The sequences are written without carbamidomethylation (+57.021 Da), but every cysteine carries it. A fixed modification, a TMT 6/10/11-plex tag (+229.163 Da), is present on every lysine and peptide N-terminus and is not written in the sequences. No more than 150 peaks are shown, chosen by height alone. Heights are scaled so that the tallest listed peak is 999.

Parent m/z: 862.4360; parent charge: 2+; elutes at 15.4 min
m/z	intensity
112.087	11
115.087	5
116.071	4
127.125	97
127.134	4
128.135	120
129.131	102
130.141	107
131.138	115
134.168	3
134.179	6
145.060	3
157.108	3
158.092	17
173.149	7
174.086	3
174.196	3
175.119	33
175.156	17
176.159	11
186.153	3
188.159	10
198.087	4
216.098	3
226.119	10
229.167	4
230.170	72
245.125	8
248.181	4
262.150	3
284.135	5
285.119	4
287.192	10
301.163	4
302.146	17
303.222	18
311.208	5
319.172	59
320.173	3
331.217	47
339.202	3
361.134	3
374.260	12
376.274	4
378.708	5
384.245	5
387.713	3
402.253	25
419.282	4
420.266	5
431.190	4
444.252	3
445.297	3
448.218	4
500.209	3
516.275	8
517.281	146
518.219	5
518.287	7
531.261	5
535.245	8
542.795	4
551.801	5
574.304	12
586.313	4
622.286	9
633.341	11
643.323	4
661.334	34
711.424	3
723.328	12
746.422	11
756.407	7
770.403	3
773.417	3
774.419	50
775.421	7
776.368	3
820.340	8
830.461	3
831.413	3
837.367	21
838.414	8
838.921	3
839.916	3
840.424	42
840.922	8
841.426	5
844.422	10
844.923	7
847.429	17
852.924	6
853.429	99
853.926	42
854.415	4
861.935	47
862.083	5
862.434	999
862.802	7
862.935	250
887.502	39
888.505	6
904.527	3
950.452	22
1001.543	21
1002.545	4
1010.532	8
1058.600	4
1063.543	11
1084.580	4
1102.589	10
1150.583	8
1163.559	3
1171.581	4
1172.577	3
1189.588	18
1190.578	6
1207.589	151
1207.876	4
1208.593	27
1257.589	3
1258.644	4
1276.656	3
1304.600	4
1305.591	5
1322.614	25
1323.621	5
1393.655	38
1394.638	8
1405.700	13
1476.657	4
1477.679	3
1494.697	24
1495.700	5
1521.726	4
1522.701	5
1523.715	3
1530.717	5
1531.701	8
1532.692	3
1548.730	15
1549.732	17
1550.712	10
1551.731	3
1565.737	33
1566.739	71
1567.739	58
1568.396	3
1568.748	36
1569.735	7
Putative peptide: TADGSLLNTSSEGSR
Match probability: 0.99
PTMs: only the fixed ones | Molecular formula: C66[13C]4H119N20[15N]O29 | Theoretical neutral mass: 1722.8587 Da | Precursor mass error: -0.7 ppm | Explained intensity: 80% | Backbone bonds with an ion: 14 of 14 | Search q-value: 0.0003 | Species: Gallus gallus | Precursor neutral mass: 1722.857 Da | Order not shown by the fragments: none
What each peak is:
precursor 2+ 862.434
precursor 2+ isotope 862.935
y12 1207.589
b3 517.281
reporter ion 128.135
reporter ion 131.138
reporter ion 130.141
reporter ion 129.131
precursor-H2O 2+ 853.429
reporter ion 127.125
whole tag 230.170
y3 319.172
b6 774.419
b1 331.217
precursor-H2O 2+ isotope 853.926
b7 887.502
y14 1393.655
b5 661.334
y1 175.119
y12 isotope 1208.593
y13 1322.614
b2 402.253
y9 950.452
y8 837.367
b8 1001.543
a1 303.222
y12-H2O 1189.588
y3-NH3 302.146
y1-NH3 158.092
b12 1405.700
b4 574.304
y7 723.328
a2 374.260
y10 1063.543
a6 746.422
immonium R-NH3 112.087
a5 633.341
b9 1102.589
y5 535.245
y2-NH3 245.125
y8-NH3 820.340
b6-H2O 756.407
b3 isotope 518.287
b6 isotope 775.421
b7 isotope 888.505
y5-NH3 518.219
y13 isotope 1323.621
y13-NH3 1305.591
b2-H2O 384.245
b9-H2O 1084.580
y4 448.218
b8 isotope 1002.545
y3-H2O 301.163
b11-H2O 1258.644
y4-NH3 431.190
b5-H2O 643.323
y13-H2O 1304.600
internal NT-H2O 198.087
reporter ion 127.134
y1-H2O 157.108
internal NT 216.098
internal SSEG 361.134
b11 1276.656
internal GS 145.060
y3 isotope 320.173
y2 262.150

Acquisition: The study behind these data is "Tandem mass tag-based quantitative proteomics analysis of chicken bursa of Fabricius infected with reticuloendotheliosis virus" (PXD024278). In terms of species, the sample is from Gallus gallus. Sample conditions: strain: specific-pathogen-free chicken; material: bursa of Fabricius; fraction: 5. Cleaved with trypsin. How were the spectra acquired? On Q Exactive Plus, using HCD.